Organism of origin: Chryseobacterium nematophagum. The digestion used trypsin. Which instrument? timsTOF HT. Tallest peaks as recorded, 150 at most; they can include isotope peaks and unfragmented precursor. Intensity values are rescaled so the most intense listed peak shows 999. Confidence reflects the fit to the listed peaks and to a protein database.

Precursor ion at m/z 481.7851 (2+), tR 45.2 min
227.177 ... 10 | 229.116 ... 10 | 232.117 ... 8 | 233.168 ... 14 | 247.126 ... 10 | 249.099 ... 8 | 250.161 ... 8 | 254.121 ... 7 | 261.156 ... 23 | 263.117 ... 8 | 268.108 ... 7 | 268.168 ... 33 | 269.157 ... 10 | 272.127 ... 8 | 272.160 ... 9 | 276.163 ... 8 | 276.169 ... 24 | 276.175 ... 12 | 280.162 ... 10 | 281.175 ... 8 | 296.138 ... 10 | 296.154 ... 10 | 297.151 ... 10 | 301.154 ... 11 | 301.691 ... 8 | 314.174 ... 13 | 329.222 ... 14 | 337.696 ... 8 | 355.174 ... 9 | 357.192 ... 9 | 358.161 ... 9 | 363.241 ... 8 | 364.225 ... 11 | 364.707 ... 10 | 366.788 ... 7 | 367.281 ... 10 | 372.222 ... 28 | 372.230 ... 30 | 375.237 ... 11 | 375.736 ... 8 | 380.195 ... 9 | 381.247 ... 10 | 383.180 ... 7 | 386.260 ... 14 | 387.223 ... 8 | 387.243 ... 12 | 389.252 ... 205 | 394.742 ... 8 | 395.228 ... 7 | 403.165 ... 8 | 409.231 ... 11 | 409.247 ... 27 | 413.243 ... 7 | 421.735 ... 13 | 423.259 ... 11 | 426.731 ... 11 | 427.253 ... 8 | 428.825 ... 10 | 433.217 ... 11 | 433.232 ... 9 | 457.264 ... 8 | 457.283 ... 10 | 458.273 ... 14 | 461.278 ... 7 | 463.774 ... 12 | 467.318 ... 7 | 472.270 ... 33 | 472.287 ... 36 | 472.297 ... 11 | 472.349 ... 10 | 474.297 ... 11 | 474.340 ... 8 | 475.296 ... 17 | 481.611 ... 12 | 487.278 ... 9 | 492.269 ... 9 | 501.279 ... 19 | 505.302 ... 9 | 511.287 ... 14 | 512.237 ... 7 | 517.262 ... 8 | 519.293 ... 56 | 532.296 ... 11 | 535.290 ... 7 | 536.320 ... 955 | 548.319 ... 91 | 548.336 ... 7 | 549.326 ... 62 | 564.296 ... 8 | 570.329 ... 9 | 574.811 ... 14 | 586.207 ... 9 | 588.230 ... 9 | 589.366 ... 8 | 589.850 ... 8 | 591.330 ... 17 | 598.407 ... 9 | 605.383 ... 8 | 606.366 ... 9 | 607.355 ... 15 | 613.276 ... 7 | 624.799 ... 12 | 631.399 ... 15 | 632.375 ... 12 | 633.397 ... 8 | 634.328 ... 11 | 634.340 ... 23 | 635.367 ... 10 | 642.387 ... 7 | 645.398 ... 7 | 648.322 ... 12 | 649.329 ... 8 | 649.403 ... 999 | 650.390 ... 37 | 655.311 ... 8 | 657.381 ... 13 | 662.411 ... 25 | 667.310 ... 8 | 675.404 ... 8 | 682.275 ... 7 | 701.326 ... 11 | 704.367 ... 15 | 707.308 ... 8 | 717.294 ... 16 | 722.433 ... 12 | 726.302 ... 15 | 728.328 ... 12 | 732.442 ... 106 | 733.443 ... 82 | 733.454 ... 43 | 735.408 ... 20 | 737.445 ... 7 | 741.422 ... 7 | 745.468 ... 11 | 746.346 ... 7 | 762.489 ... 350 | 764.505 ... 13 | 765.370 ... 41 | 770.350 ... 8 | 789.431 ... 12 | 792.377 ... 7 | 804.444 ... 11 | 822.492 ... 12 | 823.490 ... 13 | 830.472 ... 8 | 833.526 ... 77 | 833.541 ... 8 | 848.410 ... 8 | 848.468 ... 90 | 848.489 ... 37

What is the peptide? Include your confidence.
EAILFLTR, 99%

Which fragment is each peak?
227.177 internal IL, 276.169 y2, 314.174 b3, 372.222 y3-17, 389.252 y3, 409.247 b4-18, 427.253 b4, 475.296 internal LFLT, 519.293 y4-17, 536.320 y4, 631.399 y5-18, 632.375 y5-17, 649.403 y5, 745.468 y6-17, 762.489 y6, 833.526 y7

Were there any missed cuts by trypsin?
None.